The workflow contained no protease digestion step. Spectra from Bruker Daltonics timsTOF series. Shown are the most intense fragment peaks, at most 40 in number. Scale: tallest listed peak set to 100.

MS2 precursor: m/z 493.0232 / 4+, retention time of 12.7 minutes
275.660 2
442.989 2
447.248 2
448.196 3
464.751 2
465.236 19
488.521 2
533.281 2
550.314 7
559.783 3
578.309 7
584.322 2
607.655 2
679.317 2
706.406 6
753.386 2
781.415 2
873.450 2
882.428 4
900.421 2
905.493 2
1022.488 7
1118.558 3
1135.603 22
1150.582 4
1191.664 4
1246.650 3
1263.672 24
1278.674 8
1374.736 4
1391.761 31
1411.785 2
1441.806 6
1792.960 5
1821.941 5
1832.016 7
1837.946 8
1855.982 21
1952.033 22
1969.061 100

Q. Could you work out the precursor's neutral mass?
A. 1968.064 Da. Working: subtract the proton mass 1.00728 from the m/z, then multiply by 4.

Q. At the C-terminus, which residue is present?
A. That is leucine or isoleucine (L/I).

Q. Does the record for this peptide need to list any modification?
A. No, none to report.

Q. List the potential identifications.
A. HRNGIKKPRSQRYESL [99%]

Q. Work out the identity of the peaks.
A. y(7) (882.428), y(9) (1135.603), y(10) (1263.672), y(11) (1391.761), y(15) (1832.016), b(4) (465.236), b(5) (578.309), b(6) (706.406), b(14)^3 (584.322), b(15) (1837.946), y(9)-NH3 (1118.558), y(9)-NH3^2 (559.783), y(10)-NH3 (1246.650), y(11)-NH3 (1374.736), b(4)-NH3 (448.196), b(12)-NH3 (1441.806), a(5) (550.314), p-H2O^4 (488.521), p (1969.061)

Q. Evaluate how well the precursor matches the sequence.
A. Theoretical m/z 493.0264; mass error -6.5 ppm.

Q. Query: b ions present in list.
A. b4, b5, b6, b14 and b15.

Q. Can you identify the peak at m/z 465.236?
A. The ion observed at m/z 465.236 is b(4). It represents the first 4 residues (HRNG), charge 1+.

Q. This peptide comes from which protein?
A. Large ribosomal subunit protein eL29 (RPL29, P47914), residues 17 to 32.